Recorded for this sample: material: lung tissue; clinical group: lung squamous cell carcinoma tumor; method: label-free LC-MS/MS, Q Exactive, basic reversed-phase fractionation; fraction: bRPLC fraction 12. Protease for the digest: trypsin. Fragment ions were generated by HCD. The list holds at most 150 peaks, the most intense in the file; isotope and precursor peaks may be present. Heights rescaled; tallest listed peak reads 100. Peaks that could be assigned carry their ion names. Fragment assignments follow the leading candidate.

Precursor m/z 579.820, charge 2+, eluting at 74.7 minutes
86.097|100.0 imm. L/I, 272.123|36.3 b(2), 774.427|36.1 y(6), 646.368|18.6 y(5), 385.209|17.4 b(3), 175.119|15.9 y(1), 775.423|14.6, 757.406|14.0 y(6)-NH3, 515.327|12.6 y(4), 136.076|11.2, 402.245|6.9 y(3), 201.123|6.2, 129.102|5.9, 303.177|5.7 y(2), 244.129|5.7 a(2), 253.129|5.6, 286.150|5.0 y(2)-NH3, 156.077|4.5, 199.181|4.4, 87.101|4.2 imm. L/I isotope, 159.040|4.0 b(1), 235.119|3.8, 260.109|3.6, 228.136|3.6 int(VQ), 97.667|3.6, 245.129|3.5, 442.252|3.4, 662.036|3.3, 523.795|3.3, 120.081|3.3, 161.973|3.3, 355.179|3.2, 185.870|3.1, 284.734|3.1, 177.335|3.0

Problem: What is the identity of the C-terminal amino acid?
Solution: Arginine [R].

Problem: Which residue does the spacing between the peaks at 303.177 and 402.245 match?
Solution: The gap equals 99.068 and corresponds to valine (V), which has a residue mass of 99.068.

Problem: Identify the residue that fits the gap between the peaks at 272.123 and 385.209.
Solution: The interval measures 113.086 and matches leucine or isoleucine (L/I), residue mass 113.084.

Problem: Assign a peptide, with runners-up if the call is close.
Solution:
1) [+43.0058]-DLIQMLVQR (confidence 0.99)